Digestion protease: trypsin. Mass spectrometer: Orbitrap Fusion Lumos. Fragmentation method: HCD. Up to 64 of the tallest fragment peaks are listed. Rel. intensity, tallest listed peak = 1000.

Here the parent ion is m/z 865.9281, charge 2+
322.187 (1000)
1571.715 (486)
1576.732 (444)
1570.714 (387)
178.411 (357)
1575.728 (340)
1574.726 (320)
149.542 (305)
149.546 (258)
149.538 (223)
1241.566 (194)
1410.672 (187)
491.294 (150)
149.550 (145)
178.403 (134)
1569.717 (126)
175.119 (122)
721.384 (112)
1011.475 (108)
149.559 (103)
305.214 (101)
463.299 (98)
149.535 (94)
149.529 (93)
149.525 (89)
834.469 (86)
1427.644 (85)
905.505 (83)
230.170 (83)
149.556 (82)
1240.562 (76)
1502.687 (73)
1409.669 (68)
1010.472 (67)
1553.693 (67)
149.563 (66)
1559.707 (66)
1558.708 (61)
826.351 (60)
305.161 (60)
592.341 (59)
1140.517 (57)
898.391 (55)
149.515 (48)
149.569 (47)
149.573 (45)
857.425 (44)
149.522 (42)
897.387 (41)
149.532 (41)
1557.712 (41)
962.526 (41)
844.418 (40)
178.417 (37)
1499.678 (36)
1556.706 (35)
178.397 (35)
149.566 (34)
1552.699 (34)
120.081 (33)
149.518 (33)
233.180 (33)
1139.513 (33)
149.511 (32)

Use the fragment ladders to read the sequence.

The precursor m/z of 865.9281 at charge 2+ translates to a neutral mass of 1729.842 Da.

y ladder, read from the C-terminal end, beginning with water plus a proton (19.018):
y1 175.119: +156.101 = R
y2 322.187: +147.068 = F
y 826.351: +504.164 = unidentified residues
y 897.387: +71.036 = A
y 1010.472: +113.085 = L/I
y 1139.513: +129.041 = E
y 1240.562: +101.049 = T
Subtracting the last y ion from MH+: 490.29 = W with the terminal +304.21

b ladder as read from the N-terminus, with a proton (1.007) as the base:
b1 491.294: +490.287 = W with the terminal +304.21
b2 592.341: +101.047 = T
b3 721.384: +129.043 = E
b4 834.469: +113.085 = L/I
b5 905.505: +71.036 = A
b6 962.526: +57.021 = G
b 1409.669: +447.143 = unidentified residues
From the end of the b ladder to the whole peptide (MH+, less water): 303.17 = a mass that would fit F + R

What the steps support is (tmtpro)-WTELAG{447.143}FR; they leave the rest open. L is written for L/I.

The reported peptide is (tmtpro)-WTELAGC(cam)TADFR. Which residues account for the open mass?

C(cam)TAD weighs 447.142, for the gap of 447.143.
Total: 1729.842 Da calculated, 1729.842 Da from the precursor.

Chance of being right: 0.99
What each peak is: 120.081: Imm-F, 175.119: y1, 305.161: y2-17, 305.214: tag ion, 322.187: y2, 463.299: a1, 491.294: b1, 592.341: b2, 721.384: b3, 826.351: y7, 834.469: b4, 897.387: y8, 905.505: b5, 962.526: b6, 1010.472: y9, 1139.513: y10, 1240.562: y11, 1409.669: b10